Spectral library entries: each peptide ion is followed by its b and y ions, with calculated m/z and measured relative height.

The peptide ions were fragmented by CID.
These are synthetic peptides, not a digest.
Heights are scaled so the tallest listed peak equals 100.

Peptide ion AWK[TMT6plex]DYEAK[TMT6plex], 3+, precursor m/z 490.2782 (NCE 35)
258.124 5 b2
288.681 2 y3++
308.194 2 b3++
365.708 5 b4++
370.213 6 y4++
376.276 31 y1
427.727 6 y5++
447.313 100 y2
511.761 33 b6++
547.279 9 b7++
576.355 51 y3
606.355 20 y6++
615.382 8 b3
730.409 8 b4
739.419 4 y4
854.446 1 y5
893.472 2 b5

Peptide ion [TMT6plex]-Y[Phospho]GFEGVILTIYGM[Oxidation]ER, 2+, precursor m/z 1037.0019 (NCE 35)
304.162 2 y2
451.197 2 y3
473.200 18 b1
508.218 11 y4
530.221 8 b2
605.829 2 y10++
671.282 32 y5
677.290 18 b3
698.861 2 y12++
772.395 1 y13++
784.366 22 y6
800.906 2 y14++
806.332 65 b4
863.354 18 b5
885.413 46 y7
962.422 100 b6
998.498 54 y8
1075.506 81 b7
1111.582 40 y9
1188.590 67 b8
1210.650 8 y10
1267.672 39 y11
1289.638 3 b9
1396.714 11 y12
1402.722 8 b10
1543.782 6 y13
1565.785 23 b11
1600.804 12 y14
1622.807 5 b12
1769.842 2 b13
1898.885 10 b14

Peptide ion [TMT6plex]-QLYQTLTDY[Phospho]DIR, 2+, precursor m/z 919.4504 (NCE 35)
288.203 98 y2
358.229 40 b1
403.230 1 y3
471.313 47 b2
602.766 3 y9++
634.376 51 b3
646.260 87 y4
684.298 3 y10++
740.840 2 y11++
761.287 15 y5
762.435 58 b4
862.334 70 y6
863.482 59 b5
975.418 22 y7
976.567 52 b6
1076.466 33 y8
1077.614 39 b7
1192.641 97 b8
1204.525 2 y9
1367.588 35 y10
1435.671 12 b9
1480.672 20 y11
1550.698 100 b10
1663.782 16 b11

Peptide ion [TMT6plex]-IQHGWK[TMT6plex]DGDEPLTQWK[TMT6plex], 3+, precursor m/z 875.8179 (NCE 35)
343.254 9 b1
376.276 19 y1
471.313 12 b2
562.355 22 y2
608.372 12 b3
662.382 84 b7++
665.393 6 b4
690.893 16 b8++
709.362 6 y10++
748.407 100 b9++
791.461 19 y4
812.928 47 b10++
851.473 6 b5
861.454 6 b11++
904.545 9 y5
917.996 12 b12++
981.030 6 y12++
1001.598 47 y6
1009.541 25 y13++
1032.549 3 b14++
1078.070 6 y14++
1125.589 12 b15++
1130.641 59 y7
1142.100 3 y15++
1208.730 3 b6
1302.689 34 y9
1323.757 3 b7
1417.716 3 y10
1495.806 3 b9
1624.848 3 b10

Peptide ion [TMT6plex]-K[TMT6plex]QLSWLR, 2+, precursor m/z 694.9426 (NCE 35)
288.203 5 y2
458.305 21 b4++
474.282 10 y3
551.345 76 b5++
561.314 17 y4
587.428 39 b1
607.887 100 b6++
674.398 52 y5
715.487 17 b2
802.457 26 y6
828.571 19 b3
915.603 17 b4
1101.682 25 b5
1214.766 77 b6

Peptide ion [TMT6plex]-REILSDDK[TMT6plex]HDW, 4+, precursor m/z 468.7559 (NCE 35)
193.639 1 b1++
205.097 7 y1
229.095 2 y3++
258.161 3 b2++
314.703 5 b3++
320.124 17 y2
371.245 2 b4++
377.847 3 y7+++
386.271 2 b1
407.724 31 y4++
414.761 3 b5++
453.237 8 y9+++
457.183 13 y3
472.274 24 b6++
496.251 1 y10+++
518.300 100 b9+++
522.751 1 y6++
529.788 59 b7++
556.642 65 b10+++
566.267 6 y7++
622.809 3 y8++
628.398 2 b3
679.351 2 y9++
708.417 4 b8++

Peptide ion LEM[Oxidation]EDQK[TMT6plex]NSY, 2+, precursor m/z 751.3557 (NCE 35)
269.113 3 y2
383.156 8 y3
390.169 8 b3
519.212 11 b4
556.775 3 y7++
560.281 18 b7++
617.303 39 b8++
630.292 79 y8++
634.239 37 b5
660.819 100 b9++
694.814 8 y9++
740.414 26 y4
762.297 5 b6
868.473 29 y5
983.500 24 y6
1112.542 24 y7
1119.555 39 b7
1233.598 3 b8
1259.578 5 y8

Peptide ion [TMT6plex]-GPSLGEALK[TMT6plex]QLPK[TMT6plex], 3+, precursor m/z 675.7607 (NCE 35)
287.192 4 b1
376.276 10 y1
471.276 3 b3
473.328 85 y2
536.368 15 y5++
584.361 8 b4
586.413 13 y3
592.910 11 y6++
628.429 37 y7++
641.382 5 b5
656.405 43 b9++
692.950 4 y8++
714.471 10 y4
720.435 76 b10++
721.461 21 y9++
770.425 17 b6
776.977 100 b11++
778.003 14 y10++
821.519 1 y11++
825.503 2 b12++
841.462 7 b7
870.045 28 y12++
954.546 7 b8
1071.729 2 y5
1184.813 1 y6
1552.946 2 b11

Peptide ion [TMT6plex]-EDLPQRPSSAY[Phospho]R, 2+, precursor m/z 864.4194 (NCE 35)
359.213 12 b1
474.240 100 b2
571.261 4 y9++
576.218 3 y4
576.814 2 b8++
587.324 24 b3
620.330 2 b9++
627.803 16 y10++
655.849 2 b10++
663.250 4 y5
684.377 1 b4
685.317 4 y11++
760.303 17 y6
777.364 6 b11++
812.435 6 b5
916.404 5 y7
968.536 20 b6
1044.462 5 y8
1065.589 1 b7
1141.515 21 y9
1152.621 2 b8
1254.599 63 y10
1310.690 2 b10
1369.626 6 y11
1553.720 8 b11

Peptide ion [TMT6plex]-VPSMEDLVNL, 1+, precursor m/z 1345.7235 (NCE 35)
513.323 2 b3
644.364 5 b4
773.406 13 b5
888.433 84 b6
1001.518 57 b7
1017.492 37 y9
1100.586 100 b8
1214.629 63 b9

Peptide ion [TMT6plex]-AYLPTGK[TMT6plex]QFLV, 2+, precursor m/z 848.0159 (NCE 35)
301.207 14 b1
464.271 50 b2
559.842 2 y8++
577.355 61 b3
595.371 14 b7++
659.400 27 b8++
674.407 3 b4
697.916 2 y10++
732.934 66 b9++
775.455 23 b5
789.476 100 b10++
832.477 2 b6
863.555 2 y5
920.577 5 y6
1021.624 4 y7
1118.677 87 y8
1189.734 2 b7
1231.761 17 y9
1394.824 9 y10

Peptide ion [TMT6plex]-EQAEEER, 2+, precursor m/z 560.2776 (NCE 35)
175.119 23 y1
304.162 87 y2
359.213 20 b1
433.204 30 y3
487.271 24 b2
633.284 6 y5
687.351 54 b4
761.342 14 y6
816.394 100 b5
945.436 56 b6